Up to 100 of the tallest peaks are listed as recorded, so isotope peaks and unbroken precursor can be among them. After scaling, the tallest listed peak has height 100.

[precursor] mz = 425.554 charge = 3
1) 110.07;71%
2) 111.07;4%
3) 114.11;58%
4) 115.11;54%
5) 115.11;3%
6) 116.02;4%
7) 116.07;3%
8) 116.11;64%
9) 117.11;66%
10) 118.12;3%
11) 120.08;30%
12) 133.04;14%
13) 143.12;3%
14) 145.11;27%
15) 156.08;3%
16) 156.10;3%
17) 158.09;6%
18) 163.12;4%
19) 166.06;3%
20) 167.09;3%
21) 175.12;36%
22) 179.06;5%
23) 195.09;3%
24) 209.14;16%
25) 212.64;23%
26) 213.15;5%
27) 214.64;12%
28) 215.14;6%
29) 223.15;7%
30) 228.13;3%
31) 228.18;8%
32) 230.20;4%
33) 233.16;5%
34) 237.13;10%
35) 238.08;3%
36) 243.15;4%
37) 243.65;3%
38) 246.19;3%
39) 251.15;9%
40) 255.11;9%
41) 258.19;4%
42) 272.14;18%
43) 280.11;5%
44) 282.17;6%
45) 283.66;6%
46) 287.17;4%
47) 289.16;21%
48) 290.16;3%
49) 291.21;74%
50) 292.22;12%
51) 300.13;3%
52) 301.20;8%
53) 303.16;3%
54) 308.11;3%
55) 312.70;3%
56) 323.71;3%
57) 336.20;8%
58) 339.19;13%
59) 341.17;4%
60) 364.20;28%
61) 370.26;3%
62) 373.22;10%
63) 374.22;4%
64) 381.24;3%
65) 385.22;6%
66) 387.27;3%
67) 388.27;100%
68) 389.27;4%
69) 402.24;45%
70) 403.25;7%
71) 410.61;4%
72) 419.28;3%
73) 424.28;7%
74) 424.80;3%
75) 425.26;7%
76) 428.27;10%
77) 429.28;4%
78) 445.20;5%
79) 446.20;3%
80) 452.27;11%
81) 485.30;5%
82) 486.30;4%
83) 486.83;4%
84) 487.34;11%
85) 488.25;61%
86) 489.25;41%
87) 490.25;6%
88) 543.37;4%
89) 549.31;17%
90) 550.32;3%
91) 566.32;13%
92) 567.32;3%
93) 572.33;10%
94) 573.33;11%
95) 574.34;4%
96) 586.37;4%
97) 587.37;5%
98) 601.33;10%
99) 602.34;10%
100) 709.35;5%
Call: [iTRAQ4plex]-HGINC[Carbamidomethyl]FINR (firm)
Intensity explained: 47% | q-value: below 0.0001 | From protein: T-complex protein 1 subunit beta (Cct2, P80314) | Location: 285-293 | Order taken from the database: none
What each peak is: 175.12 (y1 +R), 289.16 (y2 +N), 402.24 (y3 +I), 549.31 (y4 +F), 709.35 (y5 +C[Carbamidomethyl]), 282.17 (b1 +[iTRAQ4plex]-H), 339.19 (b2 +G), 452.27 (b3 +I), 566.32 (b4 +N), 283.66 (b4++), 158.09 (y1-NH3), 272.14 (y2-NH3), 385.22 (y3-NH3), 110.07 (immonium H), 120.08 (immonium F), 133.04 (immonium C(cam)), 145.11 (intact tag), 114.11 (reporter ion), 115.11 (reporter ion), 115.11 (reporter ion), 116.11 (reporter ion), 117.11 (reporter ion), 111.07 (immonium H isotope), 118.12 (reporter ion isotope), 290.16 (y2 isotope), 403.25 (y3 isotope), 550.32 (y4 isotope), 567.32 (b4 isotope)

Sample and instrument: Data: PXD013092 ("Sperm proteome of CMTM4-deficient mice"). This one is from Mus musculus. The sample: material: sperm; itraq mix: Cmtm4 knockout and wild type. Protein cleavage by trypsin. Tandem mass spectra were obtained on Q Exactive.